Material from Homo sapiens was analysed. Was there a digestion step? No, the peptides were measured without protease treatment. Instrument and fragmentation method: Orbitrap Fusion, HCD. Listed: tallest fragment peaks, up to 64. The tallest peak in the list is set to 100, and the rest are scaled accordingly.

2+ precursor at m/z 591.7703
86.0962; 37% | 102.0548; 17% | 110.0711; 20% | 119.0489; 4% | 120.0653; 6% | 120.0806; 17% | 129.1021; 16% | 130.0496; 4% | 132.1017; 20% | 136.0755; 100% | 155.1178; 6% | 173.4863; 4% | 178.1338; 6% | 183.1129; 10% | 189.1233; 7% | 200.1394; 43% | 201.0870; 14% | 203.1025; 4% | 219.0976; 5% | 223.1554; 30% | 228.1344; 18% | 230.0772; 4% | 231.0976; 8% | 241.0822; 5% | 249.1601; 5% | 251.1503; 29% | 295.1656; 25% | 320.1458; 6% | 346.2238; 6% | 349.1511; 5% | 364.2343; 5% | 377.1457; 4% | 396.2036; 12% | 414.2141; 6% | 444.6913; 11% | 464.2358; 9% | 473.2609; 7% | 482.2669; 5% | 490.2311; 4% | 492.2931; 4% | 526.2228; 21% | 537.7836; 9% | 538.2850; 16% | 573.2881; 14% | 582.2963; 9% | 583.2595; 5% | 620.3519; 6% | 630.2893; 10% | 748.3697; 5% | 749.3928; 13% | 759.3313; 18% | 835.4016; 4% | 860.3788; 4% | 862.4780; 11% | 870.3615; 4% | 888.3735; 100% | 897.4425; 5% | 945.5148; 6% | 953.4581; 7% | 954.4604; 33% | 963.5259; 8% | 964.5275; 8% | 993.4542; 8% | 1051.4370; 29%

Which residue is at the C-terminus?
That is leucine or isoleucine (L/I).

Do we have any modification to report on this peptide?
Modifications to report: none.

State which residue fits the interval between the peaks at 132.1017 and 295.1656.
Observed difference: 163.0639. Matching residue: tyrosine (Y). Residue mass: 163.0633.

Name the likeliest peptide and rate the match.
HIYSEEEYL
Est. probability: 0.99

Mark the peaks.
86.0962 → immonium L/I
102.0548 → immonium E
110.0711 → immonium H
132.1017 → y1
136.0755 → immonium Y
223.1554 → a2
251.1503 → b2
295.1656 → y2
396.2036 → b3-H2O
414.2141 → b3
444.6913 → b7^2
526.2228 → b8^2
583.2595 → parent-NH3^2
630.2893 → b5
759.3313 → b6
860.3788 → a7
870.3615 → b7-H2O
888.3735 → b7
1051.4370 → b8
Probably mixed in: HLLQQELTEA [z=2] - y2 219.0976, y3 320.1458, b3 364.2343, b4 492.2931, b5 620.3519, b6 749.3928, b7 862.4780, b8 963.5259